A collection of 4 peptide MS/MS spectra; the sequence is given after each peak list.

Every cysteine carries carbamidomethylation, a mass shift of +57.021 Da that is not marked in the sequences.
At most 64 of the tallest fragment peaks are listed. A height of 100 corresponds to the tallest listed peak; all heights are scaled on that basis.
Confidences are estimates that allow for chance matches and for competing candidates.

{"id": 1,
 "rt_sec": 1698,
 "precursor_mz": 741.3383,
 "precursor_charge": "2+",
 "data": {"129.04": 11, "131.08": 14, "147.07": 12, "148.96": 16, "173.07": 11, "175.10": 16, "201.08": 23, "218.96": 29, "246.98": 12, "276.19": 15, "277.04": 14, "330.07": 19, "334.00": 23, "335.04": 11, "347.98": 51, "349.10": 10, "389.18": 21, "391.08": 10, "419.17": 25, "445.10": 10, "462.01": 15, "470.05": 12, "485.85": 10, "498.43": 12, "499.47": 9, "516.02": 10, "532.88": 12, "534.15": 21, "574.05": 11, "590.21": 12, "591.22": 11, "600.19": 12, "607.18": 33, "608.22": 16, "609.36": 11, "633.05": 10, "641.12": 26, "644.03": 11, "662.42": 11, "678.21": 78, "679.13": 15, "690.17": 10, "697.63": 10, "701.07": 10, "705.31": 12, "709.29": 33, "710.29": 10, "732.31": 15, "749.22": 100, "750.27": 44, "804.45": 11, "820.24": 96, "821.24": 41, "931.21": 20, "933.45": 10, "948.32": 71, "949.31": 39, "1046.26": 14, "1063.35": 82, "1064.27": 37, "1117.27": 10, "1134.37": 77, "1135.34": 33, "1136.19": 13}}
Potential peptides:
#1 AEM(ox)ADQASAW(ox)LTR	0.90
Molecular formula: C61H96N18O23S; From protein: Complement C4-A (C4A, P0C0L4); Order taken from the database: A1-E2, Q6-A7, A9-W10
Peak assignments:
  175.10 y1 +R
  276.19 y2 +T
  389.18 y3 +L
  662.42 y5 +AW(ox)
  749.22 y6 +S
  948.32 y8 +QA
  1063.35 y9 +D
  1134.37 y10 +A
  201.08 b2 +AE
  347.98 b3 +M(ox)
  419.17 b4 +A
  534.15 b5 +D
  330.07 b3-H2O
  516.02 b5-H2O
  173.07 a2
  391.08 a4
  820.24 y7 or b8
  750.27 y6 13C
  949.31 y8 13C
  1064.27 y9 13C
  1135.34 y10 13C

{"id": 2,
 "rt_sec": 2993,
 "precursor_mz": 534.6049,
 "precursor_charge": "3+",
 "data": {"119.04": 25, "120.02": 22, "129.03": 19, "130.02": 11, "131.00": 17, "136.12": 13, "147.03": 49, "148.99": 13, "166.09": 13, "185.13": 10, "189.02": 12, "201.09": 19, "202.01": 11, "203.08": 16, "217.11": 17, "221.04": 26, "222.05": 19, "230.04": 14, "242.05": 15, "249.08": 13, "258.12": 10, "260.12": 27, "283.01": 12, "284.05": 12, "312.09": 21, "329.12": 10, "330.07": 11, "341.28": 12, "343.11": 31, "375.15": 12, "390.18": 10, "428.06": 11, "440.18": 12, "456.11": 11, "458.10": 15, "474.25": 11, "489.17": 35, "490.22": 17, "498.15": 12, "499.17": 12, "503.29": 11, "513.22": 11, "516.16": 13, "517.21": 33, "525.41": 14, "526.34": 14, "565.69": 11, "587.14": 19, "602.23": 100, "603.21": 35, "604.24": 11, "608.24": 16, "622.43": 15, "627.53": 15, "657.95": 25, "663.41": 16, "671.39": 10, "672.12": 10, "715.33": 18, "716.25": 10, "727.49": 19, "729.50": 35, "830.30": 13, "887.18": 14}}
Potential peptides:
#1 DTLQEANDILNN(deam)LK	0.90
#2 DTLQEANDILN(deam)NLK	0.05
These differ only in where the modification sits.
Molecular formula: C67H112N18O27; From protein: Laminin subunit gamma-1 (LAMC1, P11047); Order taken from the database: D1-L3, A6-N7
Peak assignments (first sequence):
  147.03 y1 +K
  260.12 y2 +L
  375.15 y3 +N(deam)
  489.17 y4 +N
  602.23 y5 +L
  715.33 y6 +I
  830.30 y7 +D
  330.07 b3 +DTL
  458.10 b4 +Q
  587.14 b5 +E
  129.03 y1-H2O
  242.05 y2-H2O
  312.09 b3-H2O
  189.02 a2
  603.21 y5 13C
  716.25 y6 13C

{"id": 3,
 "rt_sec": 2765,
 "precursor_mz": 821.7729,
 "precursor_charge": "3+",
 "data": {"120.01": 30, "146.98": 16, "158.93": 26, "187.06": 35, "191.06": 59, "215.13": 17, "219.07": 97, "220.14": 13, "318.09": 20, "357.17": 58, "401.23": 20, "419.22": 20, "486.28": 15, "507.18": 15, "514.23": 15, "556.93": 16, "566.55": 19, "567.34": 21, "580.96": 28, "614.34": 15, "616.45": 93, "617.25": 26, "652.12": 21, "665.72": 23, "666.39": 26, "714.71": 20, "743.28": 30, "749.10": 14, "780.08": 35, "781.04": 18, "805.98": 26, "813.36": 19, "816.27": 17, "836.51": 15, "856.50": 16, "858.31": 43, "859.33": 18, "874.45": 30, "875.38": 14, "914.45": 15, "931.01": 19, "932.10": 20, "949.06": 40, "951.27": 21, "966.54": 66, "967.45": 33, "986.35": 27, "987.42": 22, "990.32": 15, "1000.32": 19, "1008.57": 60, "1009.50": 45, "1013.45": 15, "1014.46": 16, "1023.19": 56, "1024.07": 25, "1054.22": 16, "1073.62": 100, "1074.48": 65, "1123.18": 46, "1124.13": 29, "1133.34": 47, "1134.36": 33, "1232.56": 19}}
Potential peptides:
#1 AFVTIALHHGLAVFQDEGAEPLK	0.99
Molecular formula: C114H175N29O32; Peptide ends: one end was not made by the enzyme; Order taken from the database: A1-F2, G10-L11, G18-A19, P21-L22
Peak assignments:
  146.98 y1 +K
  357.17 y3 +PL
  486.28 y4 +E
  614.34 y6 +GA
  743.28 y7 +E
  858.31 y8 +D
  986.35 y9 +Q
  1133.34 y10 +F
  567.34 y10(2+)
  1232.56 y11 +V
  652.12 y12(2+) +A
  805.98 y15(2+) +HGL
  874.45 y16(2+) +H
  931.01 y17(2+) +L
  966.54 y18(2+) +A
  1023.19 y19(2+) +I
  1073.62 y20(2+) +T
  1123.18 y21(2+) +V
  749.10 y21(3+)
  219.07 b2 +AF
  318.09 b3 +V
  419.22 b4 +T
  990.32 b9
  580.96 b11(2+) +GL
  616.45 b12(2+) +A
  665.72 b13(2+) +V
  1054.22 b20(2+)
  514.23 b5-H2O
  191.06 a2
  120.01 Imm-F
  859.33 y8 13C
  987.42 y9 13C
  1134.36 y10 13C

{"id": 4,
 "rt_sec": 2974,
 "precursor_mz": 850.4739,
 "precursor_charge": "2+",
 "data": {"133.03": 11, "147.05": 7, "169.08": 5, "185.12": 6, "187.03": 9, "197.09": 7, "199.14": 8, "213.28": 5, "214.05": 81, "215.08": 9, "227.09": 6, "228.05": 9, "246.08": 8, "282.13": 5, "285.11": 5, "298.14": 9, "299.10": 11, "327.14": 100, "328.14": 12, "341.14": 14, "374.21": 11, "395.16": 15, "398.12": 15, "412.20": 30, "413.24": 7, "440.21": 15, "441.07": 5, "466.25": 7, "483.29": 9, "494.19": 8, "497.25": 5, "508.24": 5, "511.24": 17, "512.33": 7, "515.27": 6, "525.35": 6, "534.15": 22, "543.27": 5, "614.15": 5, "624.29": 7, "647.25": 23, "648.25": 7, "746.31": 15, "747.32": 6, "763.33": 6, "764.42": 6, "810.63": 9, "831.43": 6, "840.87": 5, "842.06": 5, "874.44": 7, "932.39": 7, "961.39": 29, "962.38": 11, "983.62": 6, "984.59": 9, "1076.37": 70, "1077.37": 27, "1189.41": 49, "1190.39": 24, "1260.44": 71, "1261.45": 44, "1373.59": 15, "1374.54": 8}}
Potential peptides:
#1 VNLIAIDSQVLCGAVK	0.99
Molecular formula: C74H130N20O23S; From protein: Complement C3 (C3, P01024); Peptide ends: one end was not made by the enzyme; Order taken from the database: V1-N2, G13-A14
Peak assignments:
  147.05 y1 +K
  246.08 y2 +V
  374.21 y4 +GA
  534.15 y5 +C
  647.25 y6 +L
  746.31 y7 +V
  874.44 y8 +Q
  961.39 y9 +S
  1076.37 y10 +D
  1189.41 y11 +I
  1260.44 y12 +A
  1373.59 y13 +I
  214.05 b2 +VN
  327.14 b3 +L
  440.21 b4 +I
  511.24 b5 +A
  624.29 b6 +I
  228.05 y2-H2O
  197.09 b2-NH3
  494.19 b5-NH3
  412.20 a4
  483.29 a5
  299.10 a3 or y3-H2O
  441.07 b4 13C
  512.33 b5 13C
  648.25 y6 13C
  747.32 y7 13C
  962.38 y9 13C
  1077.37 y10 13C
  1190.39 y11 13C
  1261.45 y12 13C
  1374.54 y13 13C

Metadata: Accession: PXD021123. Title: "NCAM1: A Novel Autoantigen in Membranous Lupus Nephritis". Sample: Homo sapiens. Proteomic antigen discovery in membranous lupus nephritis and membranous nephropathy kidney biopsies, using laser capture microdissected glomeruli from FFPE tissue and IgG co-immunoprecipitation from frozen biopsy tissue. Cases with different target antigens (PLA2R, EXT1/2, NCAM1) were compared to identify NCAM1 as a novel autoantigen. The digest was prepared with trypsin. Instrument | Orbitrap Fusion Lumos. Fragment m/z values are accurate only to about 0.5.